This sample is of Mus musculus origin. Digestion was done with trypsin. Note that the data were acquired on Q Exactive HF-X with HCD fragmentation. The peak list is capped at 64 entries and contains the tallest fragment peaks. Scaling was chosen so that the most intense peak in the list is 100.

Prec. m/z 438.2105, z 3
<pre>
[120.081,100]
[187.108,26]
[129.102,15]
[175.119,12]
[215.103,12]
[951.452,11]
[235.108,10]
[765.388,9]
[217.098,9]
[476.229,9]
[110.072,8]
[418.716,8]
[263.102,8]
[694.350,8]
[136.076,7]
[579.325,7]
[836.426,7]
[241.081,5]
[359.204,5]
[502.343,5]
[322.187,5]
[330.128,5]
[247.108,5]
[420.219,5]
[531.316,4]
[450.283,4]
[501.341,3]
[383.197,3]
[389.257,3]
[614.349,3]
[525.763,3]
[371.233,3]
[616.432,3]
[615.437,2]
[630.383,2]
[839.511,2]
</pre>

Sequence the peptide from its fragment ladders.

A neutral mass of 1311.610 Da follows from the precursor at m/z 438.2105 with charge 3+.

y ions: C-terminus first, starting mass water plus a proton (19.018):
y1 175.119: +156.101 = R
y2 322.187: +147.068 = F
y3 450.283: +128.096 = K
y4 579.325: +129.042 = E
y5 694.350: +115.025 = D
y6 765.388: +71.038 = A
y7 836.426: +71.038 = A
y8 951.452: +115.026 = D
Between the last y ion and the whole peptide (MH+): 361.16 = a gap, not read here

Sequence with mass gaps: <gap 361.16>DAADEKFR.

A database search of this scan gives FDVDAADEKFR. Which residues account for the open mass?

FDV weighs 361.164, for the gap of 361.16.
Peptide mass: 1311.610 Da (calculated).

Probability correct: 99%
Fragment annotation: [(120.081, "imm F"), (175.119, "y(1)"), (187.108, "int(DV-CO)"), (215.103, "int(DV)"), (235.108, "a(2)"), (263.102, "b(2)"), (322.187, "y(2)"), (330.128, "int(DVD)"), (383.197, "y(6)^2"), (418.716, "y(7)^2"), (450.283, "y(3)"), (476.229, "y(8)^2"), (525.763, "y(9)^2"), (579.325, "y(4)"), (694.350, "y(5)"), (765.388, "y(6)"), (836.426, "y(7)"), (951.452, "y(8)")]